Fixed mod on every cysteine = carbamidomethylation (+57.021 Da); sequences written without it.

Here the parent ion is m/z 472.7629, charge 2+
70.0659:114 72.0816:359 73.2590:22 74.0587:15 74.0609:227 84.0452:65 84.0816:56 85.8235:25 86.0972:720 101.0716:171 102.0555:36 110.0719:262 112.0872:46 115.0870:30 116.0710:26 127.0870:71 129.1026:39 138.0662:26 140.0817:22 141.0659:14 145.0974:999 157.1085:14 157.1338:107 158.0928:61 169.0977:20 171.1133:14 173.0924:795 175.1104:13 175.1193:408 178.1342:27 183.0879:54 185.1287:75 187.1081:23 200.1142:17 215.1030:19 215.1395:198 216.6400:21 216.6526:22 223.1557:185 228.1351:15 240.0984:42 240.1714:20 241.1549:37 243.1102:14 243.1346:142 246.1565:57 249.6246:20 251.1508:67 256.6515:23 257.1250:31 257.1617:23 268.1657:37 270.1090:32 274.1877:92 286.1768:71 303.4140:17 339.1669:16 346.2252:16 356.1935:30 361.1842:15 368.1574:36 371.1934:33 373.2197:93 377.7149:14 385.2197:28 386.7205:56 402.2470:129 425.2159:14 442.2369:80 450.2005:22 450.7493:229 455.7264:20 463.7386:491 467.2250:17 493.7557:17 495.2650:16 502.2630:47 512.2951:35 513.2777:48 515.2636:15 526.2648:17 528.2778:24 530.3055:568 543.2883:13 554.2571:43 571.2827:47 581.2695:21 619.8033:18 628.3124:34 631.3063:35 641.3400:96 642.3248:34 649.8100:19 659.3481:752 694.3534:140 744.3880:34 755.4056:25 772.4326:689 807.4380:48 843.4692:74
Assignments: 145.10 = a2; 173.09 = b2; 659.35 = y5; 86.10 = imm. L/I; 772.43 = y6; 530.31 = y4; 175.12 = y1; 72.08 = imm. V; 74.06 = a1; 215.14 = internal LE-CO; 101.07 = imm. Q; 243.13 = internal LE; 402.25 = y3; 157.13 = internal AL-CO; 641.34 = y5-H2O; 274.19 = y2; 185.13 = internal AL; 843.47 = y7; 286.18 = b3; 84.05 = imm. E-H2O; 158.09 = y1-NH3; 386.72 = y6++; 513.28 = y4-NH3; 112.09 = imm. R-NH3; 268.17 = b3-H2O; 102.06 = imm. E; 512.30 = y4-H2O; 642.32 = y5-NH3; 371.19 = internal LEQ; 257.13 = internal QQ; 356.19 = internal QQV; 385.22 = y3-NH3; 755.41 = y6-NH3; 257.16 = y2-NH3; 228.14 = internal QV; 157.11 = y1-H2O; 377.71 = y6-H2O++
Candidates, best first:
1) TALEQQVR [very high]
PTMs: none
Chemical formula: C39H69N13O14
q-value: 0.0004
Protein: Uncharacterized protein (NITINOP_1929, A0A0S4KS97)

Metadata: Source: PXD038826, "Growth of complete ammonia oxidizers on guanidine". Material from Candidatus Nitrospira inopinata was analysed. Digestion: trypsin. The peptide ions were fragmented by HCD; the mass spectrometer was Q Exactive HF.